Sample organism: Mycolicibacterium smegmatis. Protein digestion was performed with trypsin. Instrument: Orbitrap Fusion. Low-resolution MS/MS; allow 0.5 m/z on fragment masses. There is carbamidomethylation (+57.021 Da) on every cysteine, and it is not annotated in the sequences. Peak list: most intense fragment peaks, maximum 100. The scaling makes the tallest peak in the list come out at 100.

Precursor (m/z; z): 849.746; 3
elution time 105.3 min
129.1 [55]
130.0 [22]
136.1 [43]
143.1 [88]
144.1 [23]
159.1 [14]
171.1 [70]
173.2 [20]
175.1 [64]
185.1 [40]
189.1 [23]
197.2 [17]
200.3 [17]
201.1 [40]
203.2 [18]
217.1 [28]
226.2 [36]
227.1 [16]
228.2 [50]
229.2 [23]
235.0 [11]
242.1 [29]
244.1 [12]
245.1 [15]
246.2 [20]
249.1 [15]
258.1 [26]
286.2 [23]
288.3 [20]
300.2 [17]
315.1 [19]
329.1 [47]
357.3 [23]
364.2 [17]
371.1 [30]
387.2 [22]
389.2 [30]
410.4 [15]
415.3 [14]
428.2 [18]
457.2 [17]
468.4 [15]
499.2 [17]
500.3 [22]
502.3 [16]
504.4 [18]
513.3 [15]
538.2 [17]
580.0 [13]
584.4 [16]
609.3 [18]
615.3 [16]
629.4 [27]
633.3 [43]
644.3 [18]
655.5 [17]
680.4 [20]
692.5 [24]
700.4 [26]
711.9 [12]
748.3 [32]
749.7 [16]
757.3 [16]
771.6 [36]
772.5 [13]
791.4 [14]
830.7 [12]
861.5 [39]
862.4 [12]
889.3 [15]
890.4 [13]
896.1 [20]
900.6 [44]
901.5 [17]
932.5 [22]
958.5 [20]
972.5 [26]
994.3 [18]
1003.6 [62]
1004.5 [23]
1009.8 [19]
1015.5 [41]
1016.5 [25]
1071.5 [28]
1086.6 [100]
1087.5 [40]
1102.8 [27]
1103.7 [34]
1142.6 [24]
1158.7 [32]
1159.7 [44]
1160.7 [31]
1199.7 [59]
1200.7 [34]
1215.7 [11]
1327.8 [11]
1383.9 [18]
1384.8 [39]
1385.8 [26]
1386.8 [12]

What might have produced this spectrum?
DTSEEAWAQADKLVAALDEETVR
Estimated confidence: 99%
Alternatives: none found

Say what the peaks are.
[(175.1, "y1"), (504.4, "y4"), (633.3, "y5"), (748.3, "y6"), (861.5, "y7"), (932.5, "y8"), (1003.6, "y9"), (502.3, "y9++"), (1215.7, "y11"), (217.1, "b2"), (900.6, "b17++"), (357.3, "y3-H2O"), (286.2, "b3-H2O"), (189.1, "a2"), (615.3, "b6-H2O or y5-H2O"), (159.1, "Imm-W"), (862.4, "y7 isotope"), (1004.5, "y9 isotope")]

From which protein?
Alkanesulfonate monooxygenase (MSMEI_2588, I7G721), residues 241 to 263 (other genes whose proteins hold it: 1).